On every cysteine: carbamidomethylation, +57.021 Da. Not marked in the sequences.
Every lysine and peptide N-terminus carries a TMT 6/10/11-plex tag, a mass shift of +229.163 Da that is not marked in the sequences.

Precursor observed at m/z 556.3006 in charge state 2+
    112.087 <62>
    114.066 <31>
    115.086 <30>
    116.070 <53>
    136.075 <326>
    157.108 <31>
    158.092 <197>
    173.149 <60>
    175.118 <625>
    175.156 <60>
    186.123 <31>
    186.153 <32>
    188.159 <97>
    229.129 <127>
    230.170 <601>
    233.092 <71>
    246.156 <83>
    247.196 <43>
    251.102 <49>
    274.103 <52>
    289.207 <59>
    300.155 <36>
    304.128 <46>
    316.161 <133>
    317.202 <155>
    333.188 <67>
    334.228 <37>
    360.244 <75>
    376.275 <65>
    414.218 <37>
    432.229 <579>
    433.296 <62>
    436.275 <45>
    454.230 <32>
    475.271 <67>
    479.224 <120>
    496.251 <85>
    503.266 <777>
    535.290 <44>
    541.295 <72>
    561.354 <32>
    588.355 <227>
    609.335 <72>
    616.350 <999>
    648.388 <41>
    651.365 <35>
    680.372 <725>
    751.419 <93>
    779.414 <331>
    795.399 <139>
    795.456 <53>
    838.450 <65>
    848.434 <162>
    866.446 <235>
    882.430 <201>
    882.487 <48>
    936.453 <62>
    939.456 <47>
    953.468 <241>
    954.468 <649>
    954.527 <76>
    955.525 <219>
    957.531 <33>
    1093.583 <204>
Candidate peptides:
#1 SDAIYSAR	high, 99%
Elemental formula: C45[13C]4H79N12[15N]O16 | Calculated monoisotopic mass: 1110.5872 Da | Mass error: -0.5 ppm | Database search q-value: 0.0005 | Precursor neutral mass: 1110.587 Da | Residues whose order the peaks leave open: none
Assigned peaks: 616.350 [b(4)]; 503.266 [b(3)]; 680.372 [y(6)]; 175.118 [y(1)]; 230.170 [tag ion]; 432.229 [b(2)]; 779.414 [b(5)]; 136.075 [Y immonium]; 866.446 [b(6)]; 588.355 [a(4)]; 158.092 [y(1)-17]; 848.434 [b(6)-18]; 317.202 [b(1)]; 795.399 [y(7)]; 316.161 [y(3)-17]; 229.129 [y(2)-17]; 479.224 [y(4)-17]; 751.419 [a(5)]; 496.251 [y(4)]; 246.156 [y(2)]; 609.335 [y(5)]; 233.092 [internal YS-18]; 333.188 [y(3)]; 475.271 [a(3)]; 838.450 [a(6)]; 112.087 [R-17 immonium]; 289.207 [a(1)]; 251.102 [internal YS]; 414.218 [b(2)-18]; 300.155 [internal DAI]; 157.108 [y(1)-18]

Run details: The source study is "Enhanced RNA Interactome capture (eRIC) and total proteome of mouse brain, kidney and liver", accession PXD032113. The analysed material came from Mus musculus. Proteolysis was carried out with trypsin. Run on Orbitrap Fusion Lumos.